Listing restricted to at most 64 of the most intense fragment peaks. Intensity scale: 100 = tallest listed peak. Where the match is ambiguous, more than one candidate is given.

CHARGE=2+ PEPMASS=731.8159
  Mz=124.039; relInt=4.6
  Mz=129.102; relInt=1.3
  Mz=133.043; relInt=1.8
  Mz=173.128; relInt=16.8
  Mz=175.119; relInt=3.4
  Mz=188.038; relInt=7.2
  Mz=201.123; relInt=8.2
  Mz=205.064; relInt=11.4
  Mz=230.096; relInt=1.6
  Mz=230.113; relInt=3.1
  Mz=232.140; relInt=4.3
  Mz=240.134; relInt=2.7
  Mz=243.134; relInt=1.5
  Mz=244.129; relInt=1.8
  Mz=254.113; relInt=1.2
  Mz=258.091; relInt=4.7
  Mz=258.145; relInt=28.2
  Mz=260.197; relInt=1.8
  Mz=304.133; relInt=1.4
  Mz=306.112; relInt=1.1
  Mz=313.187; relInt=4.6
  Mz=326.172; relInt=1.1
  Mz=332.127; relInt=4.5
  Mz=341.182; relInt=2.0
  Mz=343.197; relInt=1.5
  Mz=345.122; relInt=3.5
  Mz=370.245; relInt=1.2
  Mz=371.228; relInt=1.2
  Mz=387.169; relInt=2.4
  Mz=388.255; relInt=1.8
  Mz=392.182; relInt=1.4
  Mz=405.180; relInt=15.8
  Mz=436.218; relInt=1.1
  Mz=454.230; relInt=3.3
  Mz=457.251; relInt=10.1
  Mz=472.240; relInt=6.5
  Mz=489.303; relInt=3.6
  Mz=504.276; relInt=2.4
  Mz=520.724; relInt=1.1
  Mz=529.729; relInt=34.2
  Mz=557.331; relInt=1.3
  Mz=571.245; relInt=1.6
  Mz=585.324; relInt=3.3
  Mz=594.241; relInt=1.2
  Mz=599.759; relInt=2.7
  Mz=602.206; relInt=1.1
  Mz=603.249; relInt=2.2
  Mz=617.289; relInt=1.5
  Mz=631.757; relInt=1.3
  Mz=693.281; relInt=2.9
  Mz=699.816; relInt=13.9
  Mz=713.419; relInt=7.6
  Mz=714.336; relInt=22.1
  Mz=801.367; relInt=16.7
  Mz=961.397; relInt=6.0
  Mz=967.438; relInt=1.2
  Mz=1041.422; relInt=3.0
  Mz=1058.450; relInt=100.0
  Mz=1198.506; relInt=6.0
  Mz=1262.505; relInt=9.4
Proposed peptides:
1. TVGM[Oxidation]PC[Carbamidomethyl]SPC[Carbamidomethyl]PQGR (99%)
Mods: oxidation on M4, carbamidomethylation on C6 and carbamidomethylation on C9; Chemical formula: C57H95N19O20S3; Monoisotopic mass: 1461.6163 Da; Explained intensity: 82%; Backbone bonds with an ion: 9 of 12; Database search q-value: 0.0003; Source protein: Keratin, type I cuticular Ha2 (KRT32, Q14532); Location: 435-447; Species: Homo sapiens; Observed mass: 1461.617 Da; Order not shown by the fragments: T1-V2, P8-C9, P10-Q11
Peak annotations:
  Mz=124.039; relInt=4.6; ann=none
  Mz=129.102; relInt=1.3; ann=none
  Mz=133.043; relInt=1.8; ann=imm. C(cam)
  Mz=173.128; relInt=16.8; ann=a2
  Mz=175.119; relInt=3.4; ann=y1
  Mz=188.038; relInt=7.2; ann=none
  Mz=201.123; relInt=8.2; ann=b2
  Mz=205.064; relInt=11.4; ann=internal GM[Oxidation]
  Mz=230.096; relInt=1.6; ann=internal PC[Carbamidomethyl]-CO
  Mz=230.113; relInt=3.1; ann=none
  Mz=232.140; relInt=4.3; ann=y2
  Mz=240.134; relInt=2.7; ann=b3-H2O
  Mz=243.134; relInt=1.5; ann=none
  Mz=244.129; relInt=1.8; ann=none
  Mz=254.113; relInt=1.2; ann=none
  Mz=258.091; relInt=4.7; ann=internal PC[Carbamidomethyl]
  Mz=258.145; relInt=28.2; ann=b3
  Mz=260.197; relInt=1.8; ann=none
  Mz=304.133; relInt=1.4; ann=internal VGM[Oxidation]
  Mz=306.112; relInt=1.1; ann=none
  Mz=313.187; relInt=4.6; ann=none
  Mz=326.172; relInt=1.1; ann=none
  Mz=332.127; relInt=4.5; ann=none
  Mz=341.182; relInt=2.0; ann=b4-CH4SO
  Mz=343.197; relInt=1.5; ann=none
  Mz=345.122; relInt=3.5; ann=internal PC[Carbamidomethyl]S
  Mz=370.245; relInt=1.2; ann=none
  Mz=371.228; relInt=1.2; ann=none
  Mz=387.169; relInt=2.4; ann=b4-H2O
  Mz=388.255; relInt=1.8; ann=none
  Mz=392.182; relInt=1.4; ann=y7-H2O++
  Mz=405.180; relInt=15.8; ann=b4
  Mz=436.218; relInt=1.1; ann=none
  Mz=454.230; relInt=3.3; ann=none
  Mz=457.251; relInt=10.1; ann=y4
  Mz=472.240; relInt=6.5; ann=none
  Mz=489.303; relInt=3.6; ann=none
  Mz=504.276; relInt=2.4; ann=none
  Mz=520.724; relInt=1.1; ann=y9-H2O++
  Mz=529.729; relInt=34.2; ann=y9++
  Mz=557.331; relInt=1.3; ann=none
  Mz=571.245; relInt=1.6; ann=y10-CH4SO++
  Mz=585.324; relInt=3.3; ann=none
  Mz=594.241; relInt=1.2; ann=y10-H2O++
  Mz=599.759; relInt=2.7; ann=y11-CH4SO++
  Mz=602.206; relInt=1.1; ann=internal PC[Carbamidomethyl]SPC[Carbamidomethyl]
  Mz=603.249; relInt=2.2; ann=y10++
  Mz=617.289; relInt=1.5; ann=none
  Mz=631.757; relInt=1.3; ann=y11++
  Mz=693.281; relInt=2.9; ann=none
  Mz=699.816; relInt=13.9; ann=parent-CH4SO++
  Mz=713.419; relInt=7.6; ann=none
  Mz=714.336; relInt=22.1; ann=y6
  Mz=801.367; relInt=16.7; ann=y7
  Mz=961.397; relInt=6.0; ann=y8
  Mz=967.438; relInt=1.2; ann=none
  Mz=1041.422; relInt=3.0; ann=y9-NH3
  Mz=1058.450; relInt=100.0; ann=y9
  Mz=1198.506; relInt=6.0; ann=y11-CH4SO
  Mz=1262.505; relInt=9.4; ann=y11

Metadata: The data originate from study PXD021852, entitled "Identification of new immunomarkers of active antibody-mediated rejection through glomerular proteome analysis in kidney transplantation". Sampled organism(s): Homo sapiens. Sample details: material: laser-microdissected glomeruli from FFPE kidney allograft biopsy. The protein sample was treated with trypsin for digestion. The instrument was Orbitrap Fusion Lumos.